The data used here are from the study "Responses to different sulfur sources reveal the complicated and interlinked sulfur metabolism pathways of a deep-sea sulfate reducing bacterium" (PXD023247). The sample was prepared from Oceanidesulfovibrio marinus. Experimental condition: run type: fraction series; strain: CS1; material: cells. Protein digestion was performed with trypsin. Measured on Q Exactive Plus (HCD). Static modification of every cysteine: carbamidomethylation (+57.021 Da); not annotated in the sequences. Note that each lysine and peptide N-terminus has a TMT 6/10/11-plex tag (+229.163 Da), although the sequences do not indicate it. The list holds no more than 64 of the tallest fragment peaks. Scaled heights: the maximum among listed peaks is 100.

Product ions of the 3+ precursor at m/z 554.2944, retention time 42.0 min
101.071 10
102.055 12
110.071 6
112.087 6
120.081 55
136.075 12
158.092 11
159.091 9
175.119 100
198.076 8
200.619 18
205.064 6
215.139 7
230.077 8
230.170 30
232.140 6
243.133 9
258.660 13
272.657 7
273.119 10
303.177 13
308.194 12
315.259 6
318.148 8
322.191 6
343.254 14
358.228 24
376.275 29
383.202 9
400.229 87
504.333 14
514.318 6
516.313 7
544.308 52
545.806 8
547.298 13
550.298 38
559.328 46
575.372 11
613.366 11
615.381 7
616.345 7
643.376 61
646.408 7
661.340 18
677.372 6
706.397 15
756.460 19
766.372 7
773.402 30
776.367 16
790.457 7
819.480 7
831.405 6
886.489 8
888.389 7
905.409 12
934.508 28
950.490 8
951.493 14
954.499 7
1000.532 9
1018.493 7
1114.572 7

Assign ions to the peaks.
175.119 [y(1)]; 232.140 [y(2)]; 303.177 [y(3)]; 400.229 [y(4)]; 200.619 [y(4)^2]; 547.298 [y(5)]; 661.340 [y(6)]; 776.367 [y(7)]; 905.409 [y(8)]; 1018.493 [y(9)]; 358.228 [b(1)]; 544.308 [b(2)]; 643.376 [b(3)]; 756.460 [b(4)]; 1000.532 [b(6)]; 1114.572 [b(7)]; 158.092 [y(1)-NH3]; 383.202 [y(4)-NH3]; 888.389 [y(8)-NH3]; 516.313 [a(2)]; 615.381 [a(3)]; 215.139 [int(LE-CO)]; 230.077 [int(DN)]; 243.133 [int(LE)]; 101.071 [immonium Q]; 102.055 [immonium E]; 112.087 [immonium R-NH3]; 120.081 [immonium F]; 159.091 [immonium W]; 230.170 [tag ion]

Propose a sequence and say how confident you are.
QWVLEDNFPAGR [secure]

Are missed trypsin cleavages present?
No missed cleavages.

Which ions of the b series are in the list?
b1, b2, b3, b4, b6 and b7.

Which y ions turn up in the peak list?
y1, y2, y3, y4, y5, y6, y7, y8 and y9.

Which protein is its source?
Mannitol dehydrogenase family protein (E8L03_11675, A0ABX6NG03), residues 263 to 274 (shared; other genes: 1).